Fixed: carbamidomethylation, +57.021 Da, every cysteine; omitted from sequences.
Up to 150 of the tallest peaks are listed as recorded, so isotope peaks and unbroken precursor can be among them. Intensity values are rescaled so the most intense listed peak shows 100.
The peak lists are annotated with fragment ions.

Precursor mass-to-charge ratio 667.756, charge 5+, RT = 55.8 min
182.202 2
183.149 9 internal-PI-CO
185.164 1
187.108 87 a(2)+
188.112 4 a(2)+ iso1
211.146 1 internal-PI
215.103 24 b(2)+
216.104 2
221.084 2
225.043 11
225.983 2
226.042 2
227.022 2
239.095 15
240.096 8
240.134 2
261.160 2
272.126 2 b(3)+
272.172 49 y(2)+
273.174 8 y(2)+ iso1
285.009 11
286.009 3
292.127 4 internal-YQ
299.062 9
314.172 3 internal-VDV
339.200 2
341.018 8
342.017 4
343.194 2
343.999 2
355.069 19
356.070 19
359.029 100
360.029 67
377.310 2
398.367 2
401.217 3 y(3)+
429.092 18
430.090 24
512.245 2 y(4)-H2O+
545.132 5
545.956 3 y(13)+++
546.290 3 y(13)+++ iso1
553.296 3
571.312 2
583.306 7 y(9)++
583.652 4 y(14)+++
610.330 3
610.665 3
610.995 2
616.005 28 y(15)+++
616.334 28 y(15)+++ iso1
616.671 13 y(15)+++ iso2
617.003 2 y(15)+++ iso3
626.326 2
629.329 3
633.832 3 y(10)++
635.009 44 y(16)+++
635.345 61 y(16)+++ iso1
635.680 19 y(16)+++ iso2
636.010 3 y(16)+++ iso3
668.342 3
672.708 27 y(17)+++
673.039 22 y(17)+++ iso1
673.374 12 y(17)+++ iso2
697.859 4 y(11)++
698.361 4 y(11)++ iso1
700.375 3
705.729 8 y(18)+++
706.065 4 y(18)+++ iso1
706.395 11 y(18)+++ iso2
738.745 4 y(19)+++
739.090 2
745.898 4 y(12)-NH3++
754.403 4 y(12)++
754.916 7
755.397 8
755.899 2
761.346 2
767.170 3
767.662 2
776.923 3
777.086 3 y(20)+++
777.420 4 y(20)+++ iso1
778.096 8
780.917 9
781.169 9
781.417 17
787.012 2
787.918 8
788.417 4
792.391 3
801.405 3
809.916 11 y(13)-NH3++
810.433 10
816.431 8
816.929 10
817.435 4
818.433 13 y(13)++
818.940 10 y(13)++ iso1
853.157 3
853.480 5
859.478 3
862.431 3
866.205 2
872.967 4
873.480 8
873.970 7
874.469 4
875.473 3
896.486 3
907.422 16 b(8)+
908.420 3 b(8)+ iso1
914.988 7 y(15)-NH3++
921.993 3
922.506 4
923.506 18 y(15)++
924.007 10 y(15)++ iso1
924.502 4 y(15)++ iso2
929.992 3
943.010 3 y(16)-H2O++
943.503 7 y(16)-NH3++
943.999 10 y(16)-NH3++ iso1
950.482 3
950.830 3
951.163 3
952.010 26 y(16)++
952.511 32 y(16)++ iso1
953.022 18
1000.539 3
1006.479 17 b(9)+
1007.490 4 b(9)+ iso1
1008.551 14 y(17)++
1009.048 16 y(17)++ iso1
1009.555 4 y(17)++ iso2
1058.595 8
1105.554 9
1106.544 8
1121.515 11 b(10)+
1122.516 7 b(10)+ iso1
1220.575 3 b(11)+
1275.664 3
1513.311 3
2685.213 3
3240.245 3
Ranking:
1) DVGSYQEKVDVVLGPIQLQTPPRREEEPR, firm, 98%
Calculated mass: 3333.7317 Da
Cleavages seen: 17 of 28
Protein: Scavenger receptor cysteine-rich domain-containing protein DMBT1 (DMBT1, Q9UGM3)
Precursor neutral mass: 3333.744 Da
Residues whose order the peaks leave open: D1-V2, S4-K8, P21-E26, P28-R29

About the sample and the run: Source species: Homo sapiens. Sample conditions: material: cerebrospinal fluid microvesicles. Proteins were proteolysed with trypsin. Precursors were fragmented using HCD.